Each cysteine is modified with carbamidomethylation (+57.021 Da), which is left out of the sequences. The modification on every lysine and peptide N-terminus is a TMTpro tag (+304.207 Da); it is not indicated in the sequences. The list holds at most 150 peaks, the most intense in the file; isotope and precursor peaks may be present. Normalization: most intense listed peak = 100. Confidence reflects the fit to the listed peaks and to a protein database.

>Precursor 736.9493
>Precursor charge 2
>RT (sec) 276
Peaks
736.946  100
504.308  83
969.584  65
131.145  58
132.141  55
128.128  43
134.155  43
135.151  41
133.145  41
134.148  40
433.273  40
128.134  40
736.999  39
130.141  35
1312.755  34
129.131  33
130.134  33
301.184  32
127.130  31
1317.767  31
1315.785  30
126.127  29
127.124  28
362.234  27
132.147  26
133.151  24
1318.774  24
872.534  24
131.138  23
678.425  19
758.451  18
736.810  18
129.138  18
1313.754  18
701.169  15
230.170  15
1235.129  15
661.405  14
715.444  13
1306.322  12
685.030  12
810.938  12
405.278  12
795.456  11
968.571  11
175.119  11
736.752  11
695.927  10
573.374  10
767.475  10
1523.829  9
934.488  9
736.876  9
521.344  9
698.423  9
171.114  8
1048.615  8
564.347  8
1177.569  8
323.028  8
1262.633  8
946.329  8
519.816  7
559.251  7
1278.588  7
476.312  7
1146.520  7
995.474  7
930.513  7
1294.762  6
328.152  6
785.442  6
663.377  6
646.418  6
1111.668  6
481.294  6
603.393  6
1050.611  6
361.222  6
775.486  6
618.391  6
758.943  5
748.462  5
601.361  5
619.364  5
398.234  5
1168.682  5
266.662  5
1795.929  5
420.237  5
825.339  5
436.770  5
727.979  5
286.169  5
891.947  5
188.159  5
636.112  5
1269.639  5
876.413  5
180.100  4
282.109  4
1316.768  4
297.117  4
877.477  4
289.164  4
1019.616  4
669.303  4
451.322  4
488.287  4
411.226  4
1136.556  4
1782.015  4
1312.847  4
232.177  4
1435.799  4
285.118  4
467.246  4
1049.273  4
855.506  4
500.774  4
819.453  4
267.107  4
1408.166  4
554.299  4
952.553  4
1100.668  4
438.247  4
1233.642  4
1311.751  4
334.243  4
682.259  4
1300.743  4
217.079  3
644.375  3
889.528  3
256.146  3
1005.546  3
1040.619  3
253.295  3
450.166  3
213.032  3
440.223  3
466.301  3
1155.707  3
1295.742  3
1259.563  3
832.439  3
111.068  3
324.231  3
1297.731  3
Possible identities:
#1 GAAPPPPPPVIR: 0.99
Formula: C63[13C]7H114N16[15N]2O16 | Monoisotopic mass: 1471.8836 Da | Error: +0.3 ppm | Explained intensity: 59% | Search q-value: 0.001 | From protein: WAS/WASL-interacting protein family member 2 (WIPF2, Q8TF74) | Location: 322-333 | Residues the ladder does not order: P7-I11
Identified fragments: tag reporter 126.13, tag reporter 127.12, tag reporter 127.13, tag reporter 128.13, tag reporter 128.13, tag reporter 129.13, tag reporter 129.14, tag reporter 130.13, tag reporter 130.14, tag reporter 131.14, tag reporter 131.15, tag reporter 132.14, tag reporter 132.15, tag reporter 133.15, tag reporter 133.15, tag reporter 134.15, tag reporter 134.16, tag reporter 135.15, y1 175.12, a1 334.24, b1 362.23, a2 405.28, b2 433.27, y8^2+ 436.77, a3 476.31, int(PPPPV) 488.29, b3 504.31, y5-NH3 564.35, b4 601.36, y6-NH3 661.41, y6 678.43, b5 698.42, prec^2+ 736.95, y7-NH3 758.45, a6 767.48, y7 775.49, b6 795.46, y8-NH3 855.51, y8 872.53, y9-NH3 952.55, y9 969.58, y10 1040.62, y11 1111.67

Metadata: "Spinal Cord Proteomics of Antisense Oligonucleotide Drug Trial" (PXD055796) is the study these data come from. Organism: Homo sapiens. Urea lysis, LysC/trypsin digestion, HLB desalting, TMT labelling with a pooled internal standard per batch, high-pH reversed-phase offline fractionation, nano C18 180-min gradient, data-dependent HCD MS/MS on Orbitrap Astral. Recorded for this sample: run type: fraction series; material: spinal cord tissue; extract: high-pH reversed-phase peptide fraction; fraction: 86. The proteins underwent trypsin digestion. Instrument: Orbitrap Astral (fragmentation by HCD).